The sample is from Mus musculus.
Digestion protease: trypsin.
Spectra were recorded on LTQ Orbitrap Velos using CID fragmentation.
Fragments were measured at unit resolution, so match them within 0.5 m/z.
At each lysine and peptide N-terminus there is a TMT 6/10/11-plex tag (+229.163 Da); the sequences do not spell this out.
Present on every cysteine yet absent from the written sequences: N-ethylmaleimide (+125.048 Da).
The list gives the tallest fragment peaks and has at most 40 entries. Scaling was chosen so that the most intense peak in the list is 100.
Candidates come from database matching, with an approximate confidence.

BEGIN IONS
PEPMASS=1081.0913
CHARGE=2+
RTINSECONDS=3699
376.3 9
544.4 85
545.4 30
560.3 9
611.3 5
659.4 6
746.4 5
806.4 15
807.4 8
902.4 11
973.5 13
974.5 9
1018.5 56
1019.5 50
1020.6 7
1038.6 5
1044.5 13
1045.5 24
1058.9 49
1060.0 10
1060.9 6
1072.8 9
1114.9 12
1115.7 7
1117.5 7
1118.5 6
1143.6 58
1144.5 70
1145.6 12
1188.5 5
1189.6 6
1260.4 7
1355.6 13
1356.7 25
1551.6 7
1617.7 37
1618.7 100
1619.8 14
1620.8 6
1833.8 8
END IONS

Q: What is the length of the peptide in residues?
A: 16 residues in total.

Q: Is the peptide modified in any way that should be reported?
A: No, none.

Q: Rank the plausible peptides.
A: VGPQYQAAVPDFDPAK [0.99]

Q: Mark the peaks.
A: 376.3 [y1]; 544.4 [y3]; 659.4 [y4]; 806.4 [y5]; 1018.5 [y7]; 1117.5 [y8]; 1188.5 [y9]; 611.3 [b4]; 902.4 [b6]; 973.5 [b7]; 1044.5 [b8]; 1143.6 [b9]; 1355.6 [b11]; 1617.7 [b13]; 746.4 [a5]; 1072.8 [p-NH3^2]; 545.4 [y3 iso1]; 807.4 [y5 iso1]; 974.5 [b7 iso1]; 1118.5 [y8 iso1]